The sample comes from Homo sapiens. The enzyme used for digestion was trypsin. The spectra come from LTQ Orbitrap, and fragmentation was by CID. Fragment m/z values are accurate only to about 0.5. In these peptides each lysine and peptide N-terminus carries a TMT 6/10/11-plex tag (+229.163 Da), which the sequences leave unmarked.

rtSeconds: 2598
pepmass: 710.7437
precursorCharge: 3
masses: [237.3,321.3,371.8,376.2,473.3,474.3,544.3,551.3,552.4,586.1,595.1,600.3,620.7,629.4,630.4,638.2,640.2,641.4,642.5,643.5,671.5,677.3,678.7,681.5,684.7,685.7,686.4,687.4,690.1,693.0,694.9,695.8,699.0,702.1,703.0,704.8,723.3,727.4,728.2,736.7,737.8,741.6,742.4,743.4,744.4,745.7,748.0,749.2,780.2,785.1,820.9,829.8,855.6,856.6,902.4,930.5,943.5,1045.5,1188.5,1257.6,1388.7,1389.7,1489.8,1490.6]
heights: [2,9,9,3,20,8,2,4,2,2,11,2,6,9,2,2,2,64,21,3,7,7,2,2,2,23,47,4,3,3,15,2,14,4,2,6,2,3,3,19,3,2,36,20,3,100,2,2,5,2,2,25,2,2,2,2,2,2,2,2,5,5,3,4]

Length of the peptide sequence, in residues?
18 residues.

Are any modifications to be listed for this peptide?
No modifications to list.

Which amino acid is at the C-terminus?
Lysine (K).

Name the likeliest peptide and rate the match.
{"SLGLAASTNGSSITPAPK": "99%"}

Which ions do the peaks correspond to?
237.3 y2(2+), 321.3 y4(2+), 371.8 y5(2+) or b6(2+), 376.2 y1, 473.3 y2, 474.3 y2 M+1, 544.3 y3, 551.3 b10(2+), 595.1 b11(2+), 600.3 b4, 629.4 b12-H2O(2+), 641.4 y4, 642.5 y4 M+1, 685.7 b13-H2O(2+) or y12-H2O(2+), 694.9 y12(2+) or b13(2+), 704.8 precursor-H2O(3+), 736.7 b14-H2O(2+) or b14-NH3(2+), 742.4 y5 or b6, 745.7 b14(2+), 829.8 b16(2+), 855.6 y6, 930.5 b8, 1188.5 b11, 1257.6 b12-H2O, 1489.8 b14, 1490.6 b14 M+1

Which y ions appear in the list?
y1, y2, y3, y4 and y6.

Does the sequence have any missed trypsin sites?
No missed cleavages.